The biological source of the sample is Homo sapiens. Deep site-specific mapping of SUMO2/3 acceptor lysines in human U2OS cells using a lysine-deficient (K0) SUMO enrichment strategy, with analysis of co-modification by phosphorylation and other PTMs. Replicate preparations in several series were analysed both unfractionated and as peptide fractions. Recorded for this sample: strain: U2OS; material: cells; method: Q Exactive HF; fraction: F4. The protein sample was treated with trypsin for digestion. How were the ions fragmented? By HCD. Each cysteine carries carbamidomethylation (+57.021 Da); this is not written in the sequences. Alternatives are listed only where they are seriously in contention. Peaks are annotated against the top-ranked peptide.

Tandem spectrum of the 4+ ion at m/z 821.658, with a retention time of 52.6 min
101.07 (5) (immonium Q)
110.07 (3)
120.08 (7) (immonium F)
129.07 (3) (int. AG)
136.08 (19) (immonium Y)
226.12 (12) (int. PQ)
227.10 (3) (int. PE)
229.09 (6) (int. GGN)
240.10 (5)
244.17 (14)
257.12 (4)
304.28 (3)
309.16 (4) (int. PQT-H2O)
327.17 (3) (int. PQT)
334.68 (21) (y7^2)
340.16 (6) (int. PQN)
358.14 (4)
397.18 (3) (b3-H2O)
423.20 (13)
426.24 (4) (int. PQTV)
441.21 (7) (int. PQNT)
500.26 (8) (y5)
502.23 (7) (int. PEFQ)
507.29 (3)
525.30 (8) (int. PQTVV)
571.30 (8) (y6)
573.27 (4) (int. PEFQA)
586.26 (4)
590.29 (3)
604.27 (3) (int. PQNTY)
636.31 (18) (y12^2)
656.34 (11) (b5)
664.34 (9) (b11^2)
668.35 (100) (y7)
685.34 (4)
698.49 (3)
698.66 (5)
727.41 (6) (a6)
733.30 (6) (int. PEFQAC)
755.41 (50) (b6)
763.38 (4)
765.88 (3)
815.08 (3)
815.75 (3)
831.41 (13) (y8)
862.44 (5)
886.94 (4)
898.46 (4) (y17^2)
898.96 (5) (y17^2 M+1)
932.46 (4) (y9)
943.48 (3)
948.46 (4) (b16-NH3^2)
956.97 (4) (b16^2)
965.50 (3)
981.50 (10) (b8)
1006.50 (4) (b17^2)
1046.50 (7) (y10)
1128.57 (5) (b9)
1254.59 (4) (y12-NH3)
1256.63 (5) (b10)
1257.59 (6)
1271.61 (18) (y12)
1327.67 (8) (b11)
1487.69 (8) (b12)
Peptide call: REELQVPEFQACPQTVVPQNTYPAGGNPR picked at isotope +1, good
Bonds covered: 15 of 28
Source protein: Zinc finger protein 496 (ZNF496, Q96IT1)
Measured neutral mass: 3282.603 Da (M+1 peak)